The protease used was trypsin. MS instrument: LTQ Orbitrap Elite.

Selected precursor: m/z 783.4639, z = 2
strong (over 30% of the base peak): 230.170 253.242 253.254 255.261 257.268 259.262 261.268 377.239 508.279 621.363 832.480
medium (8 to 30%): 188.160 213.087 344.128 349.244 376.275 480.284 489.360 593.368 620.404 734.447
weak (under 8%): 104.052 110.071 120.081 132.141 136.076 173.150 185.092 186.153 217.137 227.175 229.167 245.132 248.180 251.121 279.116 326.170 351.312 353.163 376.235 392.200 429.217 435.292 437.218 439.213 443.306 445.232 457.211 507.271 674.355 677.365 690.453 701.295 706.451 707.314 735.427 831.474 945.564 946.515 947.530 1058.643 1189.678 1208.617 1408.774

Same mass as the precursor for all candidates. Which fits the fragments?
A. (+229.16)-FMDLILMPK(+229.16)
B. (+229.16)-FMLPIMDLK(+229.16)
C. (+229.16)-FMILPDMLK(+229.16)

It is C, (+229.16)-FMILPDMLK(+229.16).

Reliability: 99%
Peak identities:
M immonium: 104.052
F immonium: 120.081
whole tag: 230.170
int. LPD: 326.170
int. PDM: 344.128
a1: 349.244
y1: 376.275
b1: 377.239
int. LPDM: 457.211
a2: 480.284
y2: 489.360
b2: 508.279
a3: 593.368
y3: 620.404
b3: 621.363
a4: 706.451
b4: 734.447
y4: 735.427
y5: 832.480
y6: 945.564
y7: 1058.643
y8: 1189.678